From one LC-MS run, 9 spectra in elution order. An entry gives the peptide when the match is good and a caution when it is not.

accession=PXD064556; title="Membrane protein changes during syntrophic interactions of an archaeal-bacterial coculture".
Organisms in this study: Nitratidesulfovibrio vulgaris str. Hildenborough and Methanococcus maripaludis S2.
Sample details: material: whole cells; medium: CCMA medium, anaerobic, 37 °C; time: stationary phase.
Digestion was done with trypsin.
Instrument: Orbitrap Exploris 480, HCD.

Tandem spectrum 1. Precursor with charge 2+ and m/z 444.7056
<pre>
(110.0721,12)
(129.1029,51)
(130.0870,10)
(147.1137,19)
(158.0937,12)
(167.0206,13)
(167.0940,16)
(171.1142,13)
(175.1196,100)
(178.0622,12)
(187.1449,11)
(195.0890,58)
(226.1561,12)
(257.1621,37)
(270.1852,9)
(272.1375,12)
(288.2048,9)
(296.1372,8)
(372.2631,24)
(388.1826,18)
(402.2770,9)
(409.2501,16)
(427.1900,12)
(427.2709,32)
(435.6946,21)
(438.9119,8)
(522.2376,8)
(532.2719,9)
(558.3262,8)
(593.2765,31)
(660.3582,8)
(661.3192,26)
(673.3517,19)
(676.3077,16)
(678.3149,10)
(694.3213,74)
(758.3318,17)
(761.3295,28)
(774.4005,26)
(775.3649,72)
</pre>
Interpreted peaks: y_1 = 175.1196; y_6 = 694.3213; b_2 = 195.0890; y_5 = 593.2765; a_2 = 167.0940; y_6-H2O = 676.3077; y_1-NH3 = 158.0937; Imm-H = 110.0721; b_3 = 296.1372; y_4 = 522.2376
Suggested sequence: GHTAMSER, leaning

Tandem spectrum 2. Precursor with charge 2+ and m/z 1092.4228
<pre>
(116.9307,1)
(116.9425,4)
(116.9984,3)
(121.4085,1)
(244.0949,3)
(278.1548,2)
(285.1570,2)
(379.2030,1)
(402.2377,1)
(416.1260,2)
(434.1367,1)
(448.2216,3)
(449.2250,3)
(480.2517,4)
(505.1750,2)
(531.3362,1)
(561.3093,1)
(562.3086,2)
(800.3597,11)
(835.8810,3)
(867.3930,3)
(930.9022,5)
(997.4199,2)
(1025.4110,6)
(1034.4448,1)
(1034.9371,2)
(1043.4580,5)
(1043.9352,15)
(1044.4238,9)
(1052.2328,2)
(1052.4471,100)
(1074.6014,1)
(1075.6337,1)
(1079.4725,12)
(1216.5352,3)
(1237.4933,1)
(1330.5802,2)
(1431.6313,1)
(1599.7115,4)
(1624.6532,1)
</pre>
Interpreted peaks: none
Suggested sequence: none found

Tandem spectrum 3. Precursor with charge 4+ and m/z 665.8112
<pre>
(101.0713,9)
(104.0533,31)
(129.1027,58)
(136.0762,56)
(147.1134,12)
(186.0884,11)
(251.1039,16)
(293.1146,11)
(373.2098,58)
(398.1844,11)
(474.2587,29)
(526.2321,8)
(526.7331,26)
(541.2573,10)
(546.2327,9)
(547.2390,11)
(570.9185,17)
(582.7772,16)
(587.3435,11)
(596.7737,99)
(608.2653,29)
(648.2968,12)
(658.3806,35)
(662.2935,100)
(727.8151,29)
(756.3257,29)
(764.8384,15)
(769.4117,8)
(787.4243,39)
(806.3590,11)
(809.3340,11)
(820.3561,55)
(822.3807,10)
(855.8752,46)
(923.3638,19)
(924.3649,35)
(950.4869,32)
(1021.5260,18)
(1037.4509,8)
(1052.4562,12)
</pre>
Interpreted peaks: none
Suggested sequence: not identified

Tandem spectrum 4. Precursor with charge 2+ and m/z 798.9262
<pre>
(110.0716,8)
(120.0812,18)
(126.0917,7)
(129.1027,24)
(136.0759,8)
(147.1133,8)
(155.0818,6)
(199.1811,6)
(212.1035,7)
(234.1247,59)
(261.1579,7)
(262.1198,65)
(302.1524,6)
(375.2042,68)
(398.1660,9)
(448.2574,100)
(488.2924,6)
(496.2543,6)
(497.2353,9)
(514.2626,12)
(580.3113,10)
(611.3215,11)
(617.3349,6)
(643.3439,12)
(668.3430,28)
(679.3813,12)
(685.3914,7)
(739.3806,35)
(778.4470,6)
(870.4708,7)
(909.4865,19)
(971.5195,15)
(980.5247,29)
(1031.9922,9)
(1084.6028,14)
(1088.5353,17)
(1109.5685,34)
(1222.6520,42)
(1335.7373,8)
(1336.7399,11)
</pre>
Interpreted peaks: y_4 = 448.2574; b_3 = 375.2042; b_2 = 262.1198; a_2 = 234.1247; y_11 = 1222.6520; y_7 = 739.3806; y_10 = 1109.5685; y_9 = 980.5247; y_6 = 668.3430; y_1-H2O = 129.1027; y_8 = 909.4865; Imm-F = 120.0812; y_5 = 611.3215; y_12 M+1 = 1336.7399; Imm-Y = 136.0759; y_12 = 1335.7373; y_1 = 147.1133; Imm-K(ac)-NH3 = 126.0917; internal-PGF = 302.1524; b_5 = 617.3349; internal-PG = 155.0818; b_4 = 488.2924
Suggested sequence: NFILEAK[+42.0106]AGYPGFK, confident

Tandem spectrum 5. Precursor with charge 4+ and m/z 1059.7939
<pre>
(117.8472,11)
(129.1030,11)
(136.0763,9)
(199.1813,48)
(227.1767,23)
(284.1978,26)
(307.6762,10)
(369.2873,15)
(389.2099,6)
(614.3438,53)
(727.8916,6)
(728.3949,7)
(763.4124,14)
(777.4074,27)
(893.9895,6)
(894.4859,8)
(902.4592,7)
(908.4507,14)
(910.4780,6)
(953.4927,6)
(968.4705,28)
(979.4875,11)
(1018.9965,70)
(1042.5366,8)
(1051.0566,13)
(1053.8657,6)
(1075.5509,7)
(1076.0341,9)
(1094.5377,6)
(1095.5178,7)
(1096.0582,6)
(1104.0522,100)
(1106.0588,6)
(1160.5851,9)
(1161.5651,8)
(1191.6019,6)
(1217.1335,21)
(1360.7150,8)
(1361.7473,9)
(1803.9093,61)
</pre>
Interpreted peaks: none
Suggested sequence: unknown

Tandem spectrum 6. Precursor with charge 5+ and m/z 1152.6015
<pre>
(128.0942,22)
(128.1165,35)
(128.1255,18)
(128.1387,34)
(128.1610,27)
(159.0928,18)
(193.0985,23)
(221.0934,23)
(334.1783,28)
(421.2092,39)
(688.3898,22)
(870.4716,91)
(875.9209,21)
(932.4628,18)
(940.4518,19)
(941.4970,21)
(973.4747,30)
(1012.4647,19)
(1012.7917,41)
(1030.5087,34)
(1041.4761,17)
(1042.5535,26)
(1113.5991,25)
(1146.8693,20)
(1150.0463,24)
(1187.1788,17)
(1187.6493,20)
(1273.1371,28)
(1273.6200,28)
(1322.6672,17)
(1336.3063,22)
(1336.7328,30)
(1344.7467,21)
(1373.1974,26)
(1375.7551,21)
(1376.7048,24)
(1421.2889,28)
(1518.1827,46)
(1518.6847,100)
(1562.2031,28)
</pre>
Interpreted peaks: none
Suggested sequence: unassigned

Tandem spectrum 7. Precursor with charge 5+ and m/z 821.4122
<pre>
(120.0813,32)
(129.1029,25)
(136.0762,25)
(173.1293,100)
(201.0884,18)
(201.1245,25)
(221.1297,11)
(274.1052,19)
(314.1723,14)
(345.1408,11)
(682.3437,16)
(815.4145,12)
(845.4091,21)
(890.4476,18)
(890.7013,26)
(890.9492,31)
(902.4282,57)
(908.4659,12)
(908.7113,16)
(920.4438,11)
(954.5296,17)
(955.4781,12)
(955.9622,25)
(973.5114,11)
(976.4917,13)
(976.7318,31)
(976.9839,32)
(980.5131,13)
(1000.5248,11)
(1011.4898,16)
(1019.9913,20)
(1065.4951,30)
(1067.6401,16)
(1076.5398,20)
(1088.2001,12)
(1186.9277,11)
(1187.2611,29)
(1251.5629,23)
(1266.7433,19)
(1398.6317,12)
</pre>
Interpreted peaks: none
Suggested sequence: no peptide assigned

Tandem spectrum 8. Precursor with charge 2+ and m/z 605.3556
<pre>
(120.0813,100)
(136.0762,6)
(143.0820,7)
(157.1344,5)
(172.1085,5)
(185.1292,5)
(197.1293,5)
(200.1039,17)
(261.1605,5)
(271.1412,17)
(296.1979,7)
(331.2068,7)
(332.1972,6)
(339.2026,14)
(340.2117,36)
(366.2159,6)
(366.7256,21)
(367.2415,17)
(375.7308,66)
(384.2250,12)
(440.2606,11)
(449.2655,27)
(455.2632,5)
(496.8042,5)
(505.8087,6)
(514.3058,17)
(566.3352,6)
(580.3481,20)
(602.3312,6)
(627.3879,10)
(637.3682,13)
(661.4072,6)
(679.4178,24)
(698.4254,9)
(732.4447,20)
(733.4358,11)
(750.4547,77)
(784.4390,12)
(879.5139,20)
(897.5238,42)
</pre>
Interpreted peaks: y_8 = 897.5238; y_8²⁺ = 449.2655; y_8-H2O = 879.5139; b_2 = 200.1039; b_4 = 384.2250; y_8-H2O²⁺ = 440.2606; y_9²⁺ = 505.8087; b_4-H2O = 366.2159; y_9-H2O²⁺ = 496.8042; a_2 = 172.1085
Suggested sequence: AQLALVREGPR, doubtful

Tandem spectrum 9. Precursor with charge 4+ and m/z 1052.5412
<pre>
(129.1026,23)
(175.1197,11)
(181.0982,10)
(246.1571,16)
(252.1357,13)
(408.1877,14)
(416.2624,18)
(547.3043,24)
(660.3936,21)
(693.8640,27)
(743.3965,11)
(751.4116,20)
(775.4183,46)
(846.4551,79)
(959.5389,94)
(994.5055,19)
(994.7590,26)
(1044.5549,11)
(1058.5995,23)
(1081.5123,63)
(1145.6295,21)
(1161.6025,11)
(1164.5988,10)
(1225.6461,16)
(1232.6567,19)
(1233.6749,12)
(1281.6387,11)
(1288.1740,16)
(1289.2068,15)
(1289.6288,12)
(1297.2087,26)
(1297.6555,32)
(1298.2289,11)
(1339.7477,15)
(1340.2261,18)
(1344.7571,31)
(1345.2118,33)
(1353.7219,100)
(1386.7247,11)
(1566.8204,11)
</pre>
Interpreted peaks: none
Suggested sequence: unknown